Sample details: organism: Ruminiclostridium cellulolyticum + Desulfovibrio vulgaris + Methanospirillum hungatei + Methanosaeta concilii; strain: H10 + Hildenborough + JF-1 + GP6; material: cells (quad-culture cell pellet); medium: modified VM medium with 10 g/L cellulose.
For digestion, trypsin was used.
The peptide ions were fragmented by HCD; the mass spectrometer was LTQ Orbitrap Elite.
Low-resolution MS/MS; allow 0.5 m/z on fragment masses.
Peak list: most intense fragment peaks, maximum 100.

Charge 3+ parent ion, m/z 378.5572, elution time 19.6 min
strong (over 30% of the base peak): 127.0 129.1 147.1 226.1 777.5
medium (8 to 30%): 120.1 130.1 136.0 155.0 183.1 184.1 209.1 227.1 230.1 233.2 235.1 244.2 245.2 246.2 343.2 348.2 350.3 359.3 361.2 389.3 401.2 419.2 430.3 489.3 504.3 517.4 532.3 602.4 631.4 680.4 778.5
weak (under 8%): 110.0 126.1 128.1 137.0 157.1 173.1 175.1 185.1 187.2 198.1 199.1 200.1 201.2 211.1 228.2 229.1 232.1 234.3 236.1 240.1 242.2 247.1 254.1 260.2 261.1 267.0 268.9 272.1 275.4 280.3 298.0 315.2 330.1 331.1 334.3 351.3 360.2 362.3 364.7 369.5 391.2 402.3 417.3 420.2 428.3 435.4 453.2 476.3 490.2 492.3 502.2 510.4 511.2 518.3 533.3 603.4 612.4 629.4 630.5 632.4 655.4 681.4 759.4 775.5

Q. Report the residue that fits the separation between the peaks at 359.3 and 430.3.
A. The gap equals 71.0 and corresponds to alanine (A), which has a residue mass of 71.0.

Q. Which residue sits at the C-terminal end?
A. Lysine, symbol K.

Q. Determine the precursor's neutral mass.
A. 1132.650 Da, i.e. (m/z − 1.00728) × 3.

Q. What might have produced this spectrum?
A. IDKPYSAIVK - confident

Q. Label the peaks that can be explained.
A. 129.1 = y1-18, 136.0 = imm. Y, 147.1 = y1, 246.2 = y2, 359.3 = y3, 389.3 = y7^2, 430.3 = y4, 517.4 = y5, 518.3 = y5 isotope, 680.4 = y6, 681.4 = y6 isotope, 775.5 = b7, 777.5 = y7, 778.5 = y7 isotope

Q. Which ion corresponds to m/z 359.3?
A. The signal at m/z 359.3 is annotated y3: the last 3 residues (IVK), charge 1+.